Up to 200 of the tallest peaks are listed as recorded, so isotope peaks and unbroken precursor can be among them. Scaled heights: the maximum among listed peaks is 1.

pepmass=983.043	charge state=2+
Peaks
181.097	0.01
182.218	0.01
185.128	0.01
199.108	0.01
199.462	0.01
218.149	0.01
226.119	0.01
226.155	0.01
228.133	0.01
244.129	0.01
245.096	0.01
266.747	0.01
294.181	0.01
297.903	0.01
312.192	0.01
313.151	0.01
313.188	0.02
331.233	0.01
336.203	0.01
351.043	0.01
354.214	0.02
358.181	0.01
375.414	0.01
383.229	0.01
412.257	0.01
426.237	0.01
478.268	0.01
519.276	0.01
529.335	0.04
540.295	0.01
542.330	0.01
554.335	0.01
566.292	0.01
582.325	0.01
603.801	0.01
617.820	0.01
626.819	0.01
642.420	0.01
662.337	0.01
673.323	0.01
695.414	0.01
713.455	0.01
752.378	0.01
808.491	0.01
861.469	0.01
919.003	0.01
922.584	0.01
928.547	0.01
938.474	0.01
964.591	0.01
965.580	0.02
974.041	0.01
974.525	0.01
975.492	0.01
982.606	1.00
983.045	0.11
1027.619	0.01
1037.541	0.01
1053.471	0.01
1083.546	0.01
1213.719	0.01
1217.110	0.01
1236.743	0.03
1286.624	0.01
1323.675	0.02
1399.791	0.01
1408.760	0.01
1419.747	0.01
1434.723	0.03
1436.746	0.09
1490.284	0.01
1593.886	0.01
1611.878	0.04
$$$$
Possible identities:
* KPQPDWSVVSQALPTLAK 0.99
Mods: none | Chemical formula: C90H145N23O26 | Calculated mass: 1964.0731 Da | Share of listed intensity explained: 32% | Bonds covered: 12 of 17 | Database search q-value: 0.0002 | Source protein: Importin subunit alpha (SRP1, Q02821) | Residues: 247-264 | Protein's organism: Saccharomyces cerevisiae | Precursor neutral mass: 1964.071 Da | Order taken from the database: P4-D5, S7-V8, S10-Q11, P14-T15, A17-K18
Fragment matches: precursor^2 (983.045), b13 (1436.746), y5 (529.335), y15 (1611.878), b3 (354.214), b12 (1323.675), internal QAL (313.188), b3-H2O (336.203), b12^2 (662.337), b9 (1037.541), y6 (642.420), y9 (928.547), precursor-H2O^2 (974.041), a13 (1408.760), y10 (1027.619), y2 (218.149), internal PT-H2O (181.097), b2 (226.155), y17^2 (919.003), internal ALPT (383.229), internal LPT-H2O (294.181), b8 (938.474), internal PQ (226.119), b5 (566.292), internal LPT (312.192), b9^2 (519.276), y3 (331.233), b11^2 (626.819), b13-NH3 (1419.747), y12 (1213.719), y16-H2O^2 (861.469), precursor-NH3^2 (974.525), b11-H2O^2 (617.820), b6 (752.378), internal PT (199.108), y13 (1399.791), y7 (713.455), y15-H2O (1593.886), internal AL (185.128)

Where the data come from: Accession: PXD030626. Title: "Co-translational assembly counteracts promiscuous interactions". The analysed material came from Saccharomyces cerevisiae. For digestion, trypsin was used. Data acquired on Orbitrap Fusion Lumos. Fragment peaks have been charge-reduced to 1+ wherever their charge could be determined.